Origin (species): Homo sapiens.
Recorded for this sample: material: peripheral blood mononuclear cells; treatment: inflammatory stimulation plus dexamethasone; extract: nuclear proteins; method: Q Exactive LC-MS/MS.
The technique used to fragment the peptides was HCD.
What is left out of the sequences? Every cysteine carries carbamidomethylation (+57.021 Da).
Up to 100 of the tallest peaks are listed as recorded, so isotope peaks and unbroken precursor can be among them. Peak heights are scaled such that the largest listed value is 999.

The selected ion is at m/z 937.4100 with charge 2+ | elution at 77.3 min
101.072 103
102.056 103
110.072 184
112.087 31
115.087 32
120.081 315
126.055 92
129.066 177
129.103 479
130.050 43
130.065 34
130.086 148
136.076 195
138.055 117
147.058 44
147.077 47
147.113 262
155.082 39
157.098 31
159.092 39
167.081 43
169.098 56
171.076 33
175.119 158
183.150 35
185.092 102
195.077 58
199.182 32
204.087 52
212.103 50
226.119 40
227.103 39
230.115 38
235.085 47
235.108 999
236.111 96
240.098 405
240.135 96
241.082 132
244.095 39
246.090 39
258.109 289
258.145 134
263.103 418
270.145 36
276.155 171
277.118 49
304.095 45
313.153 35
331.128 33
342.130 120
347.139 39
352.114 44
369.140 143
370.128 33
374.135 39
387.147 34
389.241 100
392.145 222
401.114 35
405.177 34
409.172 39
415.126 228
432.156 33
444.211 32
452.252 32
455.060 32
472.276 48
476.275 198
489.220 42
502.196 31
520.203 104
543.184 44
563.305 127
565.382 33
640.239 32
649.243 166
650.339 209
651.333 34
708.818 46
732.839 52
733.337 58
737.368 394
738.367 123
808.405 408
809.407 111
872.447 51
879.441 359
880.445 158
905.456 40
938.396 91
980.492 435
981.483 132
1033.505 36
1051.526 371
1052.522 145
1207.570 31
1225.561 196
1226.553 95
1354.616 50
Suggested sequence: (carb)-DFEQEMATAASSSSLEK (confident)
PTMs: carbamylation on the N-terminus
Molecular formula: C76H120N20O33S
Calculated mass: 1872.8047 Da
Intensity explained: 41%
Backbone bonds with an ion: 11 of 16
Observed mass: 1872.805 Da
Ions assigned: 101.072: imm. Q, 102.056: imm. E, 120.081: imm. F, 129.103: y(1)-H2O+, 130.086: y(1)-NH3+, 147.113: y(1)+, 212.103: internal-AAS-H2O, 230.115: internal-AAS, 258.145: y(2)-H2O+, 276.155: y(2)+, 389.241: y(3)+, 405.177: internal-FEQ, 476.275: y(4)+, 563.305: y(5)+, 650.339: y(6)+, 737.368: y(7)+, 738.367: y(7)+ 13C, 808.405: y(8)+, 809.407: y(8)+ 13C, 879.441: y(9)+, 880.445: y(9)+ 13C, 980.492: y(10)+, 1051.526: y(11)+, 1052.522: y(11)+ 13C